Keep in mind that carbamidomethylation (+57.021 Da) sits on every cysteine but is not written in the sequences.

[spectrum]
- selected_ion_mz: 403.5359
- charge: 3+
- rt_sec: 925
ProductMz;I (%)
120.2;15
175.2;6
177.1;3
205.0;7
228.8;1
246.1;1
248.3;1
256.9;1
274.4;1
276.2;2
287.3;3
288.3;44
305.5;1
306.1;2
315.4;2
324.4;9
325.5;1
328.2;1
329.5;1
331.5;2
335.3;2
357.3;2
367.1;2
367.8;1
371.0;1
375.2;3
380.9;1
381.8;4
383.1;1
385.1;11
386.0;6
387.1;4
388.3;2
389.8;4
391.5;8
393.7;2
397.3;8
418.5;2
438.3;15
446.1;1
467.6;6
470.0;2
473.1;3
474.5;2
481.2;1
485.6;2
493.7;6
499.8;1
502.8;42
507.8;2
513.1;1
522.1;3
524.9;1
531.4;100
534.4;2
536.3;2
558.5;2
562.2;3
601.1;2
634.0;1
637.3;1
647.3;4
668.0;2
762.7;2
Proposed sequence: FGELDNERTK
Estimated confidence: high, 99%
Theoretical neutral mass: 1207.5833 Da | Bonds covered: 5 of 9 | Protein match: Phosphoribosylformylglycinamidine synthase subunit PurL (purL, A0A2T5IIH5) | Protein positions: 139-148
Ion assignments:
120.2 → F immonium
177.1 → a2
205.0 → b2
324.4 → y5(2+)
381.8 → y6(2+)
438.3 → y7(2+)
502.8 → y8(2+)
531.4 → y9(2+)
562.2 → b5
647.3 → y5

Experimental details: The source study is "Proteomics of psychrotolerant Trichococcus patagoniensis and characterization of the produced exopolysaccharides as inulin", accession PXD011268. Species of origin: Trichococcus patagoniensis. Conditions of this sample: strain: DSM 18806T; material: cells; treatment: growth at 30 °C; extract: French press lysate, in-gel tryptic digest; fraction: gel slice a. Proteins were subjected to digestion with trypsin. How were the spectra acquired? On LTQ Orbitrap, using CID. Fragment masses are of low resolution, good to about 0.5 m/z.